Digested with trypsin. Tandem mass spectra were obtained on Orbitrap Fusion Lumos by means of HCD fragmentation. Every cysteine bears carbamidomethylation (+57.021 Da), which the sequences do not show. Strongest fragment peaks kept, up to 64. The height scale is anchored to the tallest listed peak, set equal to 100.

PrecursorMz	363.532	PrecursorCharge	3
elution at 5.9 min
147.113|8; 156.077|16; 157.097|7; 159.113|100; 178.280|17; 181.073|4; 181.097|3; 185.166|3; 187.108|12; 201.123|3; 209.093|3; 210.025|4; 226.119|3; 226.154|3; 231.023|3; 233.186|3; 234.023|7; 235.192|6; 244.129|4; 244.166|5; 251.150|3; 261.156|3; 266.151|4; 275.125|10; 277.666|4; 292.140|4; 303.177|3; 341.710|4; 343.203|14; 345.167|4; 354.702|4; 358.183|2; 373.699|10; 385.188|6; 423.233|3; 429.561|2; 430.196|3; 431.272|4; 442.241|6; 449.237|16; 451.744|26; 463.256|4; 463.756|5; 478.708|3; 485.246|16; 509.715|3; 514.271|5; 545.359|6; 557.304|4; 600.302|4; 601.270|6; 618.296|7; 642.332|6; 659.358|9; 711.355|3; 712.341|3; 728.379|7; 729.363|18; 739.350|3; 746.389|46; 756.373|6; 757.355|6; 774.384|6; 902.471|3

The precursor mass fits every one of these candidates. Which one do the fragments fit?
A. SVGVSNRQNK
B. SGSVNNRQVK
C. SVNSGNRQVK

A

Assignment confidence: 0.99
Explained peaks: y1 = 147.11; y2 = 261.16; y5 = 659.36; y6 = 746.39; y6²⁺ = 373.70; y7²⁺ = 423.23; y8 = 902.47; y8²⁺ = 451.74; b2 = 187.11; b3 = 244.13; y5-NH3 = 642.33; y6-H2O = 728.38; y6-NH3 = 729.36; b3-H2O = 226.12; a2 = 159.11; int. VG = 157.10; int. SNR = 358.18